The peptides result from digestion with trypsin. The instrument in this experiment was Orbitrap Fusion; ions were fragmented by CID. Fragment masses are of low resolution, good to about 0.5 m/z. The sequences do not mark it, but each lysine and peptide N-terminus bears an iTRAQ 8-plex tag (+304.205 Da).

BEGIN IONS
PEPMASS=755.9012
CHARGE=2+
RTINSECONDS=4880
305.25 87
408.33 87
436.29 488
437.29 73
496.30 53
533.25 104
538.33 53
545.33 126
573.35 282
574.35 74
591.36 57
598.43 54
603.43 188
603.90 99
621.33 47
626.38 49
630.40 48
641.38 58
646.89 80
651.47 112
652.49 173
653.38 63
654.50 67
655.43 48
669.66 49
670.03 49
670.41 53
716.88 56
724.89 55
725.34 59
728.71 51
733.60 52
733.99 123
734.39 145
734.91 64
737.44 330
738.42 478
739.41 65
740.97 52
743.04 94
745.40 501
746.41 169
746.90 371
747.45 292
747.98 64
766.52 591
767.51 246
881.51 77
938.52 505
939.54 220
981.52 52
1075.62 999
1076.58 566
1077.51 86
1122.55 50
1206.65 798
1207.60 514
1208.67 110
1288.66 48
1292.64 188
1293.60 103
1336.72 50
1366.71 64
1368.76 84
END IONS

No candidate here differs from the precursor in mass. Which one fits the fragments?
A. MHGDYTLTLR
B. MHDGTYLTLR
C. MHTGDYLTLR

The answer is A. Number of matched b and y ions: 12 for A, 9 for B and 7 for C.

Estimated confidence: 99%
Matched peaks: {"a1": 408.33, "b1": 436.29, "b1 iso1": 437.29, "y9^2": 538.33, "a2": 545.33, "b2": 573.35, "b2 iso1": 574.35, "y5": 603.43, "b3": 630.40, "b4": 745.40, "b4 iso1": 746.41, "precursor-18^2": 746.90, "y6": 766.52, "y6 iso1": 767.51, "y7": 881.51, "y8": 938.52, "y8 iso1": 939.54, "a6": 981.52, "y9": 1075.62, "y9 iso1": 1076.58, "b7": 1122.55, "b9": 1336.72}